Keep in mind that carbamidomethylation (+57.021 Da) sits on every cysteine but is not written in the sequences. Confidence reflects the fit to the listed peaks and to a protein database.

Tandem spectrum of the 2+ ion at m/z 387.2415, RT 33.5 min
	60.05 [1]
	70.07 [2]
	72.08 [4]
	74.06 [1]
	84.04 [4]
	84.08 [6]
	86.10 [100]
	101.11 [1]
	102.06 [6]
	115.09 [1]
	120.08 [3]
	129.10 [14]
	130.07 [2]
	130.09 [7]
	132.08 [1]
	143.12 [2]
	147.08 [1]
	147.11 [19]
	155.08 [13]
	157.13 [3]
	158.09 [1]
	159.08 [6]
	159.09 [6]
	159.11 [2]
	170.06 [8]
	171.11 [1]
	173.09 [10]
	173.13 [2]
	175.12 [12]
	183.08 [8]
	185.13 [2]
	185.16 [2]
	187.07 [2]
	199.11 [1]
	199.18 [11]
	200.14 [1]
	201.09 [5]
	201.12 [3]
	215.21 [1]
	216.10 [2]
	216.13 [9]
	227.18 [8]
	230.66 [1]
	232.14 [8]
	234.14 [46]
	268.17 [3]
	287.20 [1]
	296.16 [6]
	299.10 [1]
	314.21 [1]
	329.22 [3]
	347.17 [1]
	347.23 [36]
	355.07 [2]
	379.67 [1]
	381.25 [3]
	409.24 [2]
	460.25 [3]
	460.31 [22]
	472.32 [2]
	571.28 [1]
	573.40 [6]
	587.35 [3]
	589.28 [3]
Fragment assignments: 147.11: y1+ +K; 234.14: y2+ +S; 347.23: y3+ +L; 460.31: y4+ +L; 230.66: y4++; 573.40: y5+ +L; 287.20: y5++; 201.09: b2+ +EA; 129.10: y1-H2O+; 130.09: y1-NH3+; 216.13: y2-H2O+; 329.22: y3-H2O+; 314.21: y6-NH3++; 183.08: b2-H2O+; 296.16: b3-H2O+; 409.24: b4-H2O+; 102.06: a1+; 173.09: a2+; 157.13: internal AL-CO; 173.13: internal LS-CO; 185.13: internal AL; 199.18: internal LL-CO; 201.12: internal LS; 227.18: internal LL; 60.05: imm S; 84.04: imm E-H2O; 84.08: imm K-NH3; 86.10: imm L/I; 101.11: imm K
Peptide call: EALLLSK (secure)
PTMs: none
Theoretical neutral mass: 772.4695 Da
Mass error: -1.3 ppm
Share of listed intensity explained: 76%
Backbone bonds with an ion: 5 of 6
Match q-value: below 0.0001
Source protein: histidine kinase (FRAAL6000, Q0RD49)

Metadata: Derived from Frankia alni ACN14a. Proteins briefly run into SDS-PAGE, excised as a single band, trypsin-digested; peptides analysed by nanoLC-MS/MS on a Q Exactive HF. Sample conditions: strain: ACN14a. Proteins were cut into peptides with trypsin.